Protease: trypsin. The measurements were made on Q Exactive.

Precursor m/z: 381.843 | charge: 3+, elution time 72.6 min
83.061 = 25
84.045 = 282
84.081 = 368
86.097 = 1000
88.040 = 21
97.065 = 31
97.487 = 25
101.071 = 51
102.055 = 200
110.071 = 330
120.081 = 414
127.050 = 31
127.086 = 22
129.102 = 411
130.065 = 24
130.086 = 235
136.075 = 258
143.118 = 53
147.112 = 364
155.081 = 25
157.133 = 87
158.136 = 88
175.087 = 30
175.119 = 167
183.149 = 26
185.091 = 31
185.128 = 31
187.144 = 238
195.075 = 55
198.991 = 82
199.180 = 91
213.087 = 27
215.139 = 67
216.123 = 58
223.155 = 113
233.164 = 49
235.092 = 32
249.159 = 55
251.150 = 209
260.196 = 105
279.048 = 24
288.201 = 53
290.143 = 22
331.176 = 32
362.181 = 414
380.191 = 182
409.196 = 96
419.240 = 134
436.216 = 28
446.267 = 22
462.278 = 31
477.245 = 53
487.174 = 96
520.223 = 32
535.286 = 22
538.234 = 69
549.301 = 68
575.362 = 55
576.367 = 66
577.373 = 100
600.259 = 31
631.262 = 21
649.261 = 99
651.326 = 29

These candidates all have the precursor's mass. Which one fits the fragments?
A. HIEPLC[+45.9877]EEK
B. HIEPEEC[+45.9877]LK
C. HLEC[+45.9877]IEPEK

Selected: B, HIEPEEC[+45.9877]LK.

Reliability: 99%
Labelled peaks: 84.05: imm(E-H2O); 84.08: imm(K-NH3); 86.10: imm(L/I); 102.06: imm(E); 110.07: imm(H); 129.10: y1-H2O+; 130.09: y1-NH3+; 147.11: y1+; 223.16: a2+; 251.15: b2+; 260.20: y2+; 279.05: internal-EC[+45.9877]; 362.18: b3-H2O+; 380.19: b3+; 409.20: y3+; 477.25: b4+; 520.22: y4-H2O+; 538.23: y4+; 649.26: y5-H2O+